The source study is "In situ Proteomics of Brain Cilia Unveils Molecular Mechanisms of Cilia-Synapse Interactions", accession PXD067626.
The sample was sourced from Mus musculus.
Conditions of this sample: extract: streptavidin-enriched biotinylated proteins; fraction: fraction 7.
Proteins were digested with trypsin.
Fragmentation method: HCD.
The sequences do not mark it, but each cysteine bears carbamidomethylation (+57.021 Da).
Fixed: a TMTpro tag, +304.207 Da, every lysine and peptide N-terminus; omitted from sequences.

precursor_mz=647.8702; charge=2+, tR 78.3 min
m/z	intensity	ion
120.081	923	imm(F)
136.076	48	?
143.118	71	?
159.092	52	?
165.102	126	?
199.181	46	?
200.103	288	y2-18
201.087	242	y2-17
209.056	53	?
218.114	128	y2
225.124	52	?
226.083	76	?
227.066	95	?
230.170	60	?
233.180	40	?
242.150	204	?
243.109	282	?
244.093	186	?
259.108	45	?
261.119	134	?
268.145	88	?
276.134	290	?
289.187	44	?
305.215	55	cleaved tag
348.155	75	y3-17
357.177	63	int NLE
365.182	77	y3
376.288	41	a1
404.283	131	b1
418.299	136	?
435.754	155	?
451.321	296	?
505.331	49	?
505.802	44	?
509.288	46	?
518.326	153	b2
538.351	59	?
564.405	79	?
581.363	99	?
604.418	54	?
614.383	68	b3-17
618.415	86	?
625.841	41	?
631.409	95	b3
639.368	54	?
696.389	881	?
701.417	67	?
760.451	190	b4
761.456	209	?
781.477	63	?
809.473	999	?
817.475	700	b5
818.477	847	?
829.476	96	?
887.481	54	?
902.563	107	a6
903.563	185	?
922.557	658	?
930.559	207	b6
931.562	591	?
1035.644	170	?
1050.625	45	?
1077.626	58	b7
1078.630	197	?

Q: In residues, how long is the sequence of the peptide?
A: Its length is 9 residues.

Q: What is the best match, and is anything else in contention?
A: VNLEGIFQA, 0.99

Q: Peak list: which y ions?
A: y2 and y3.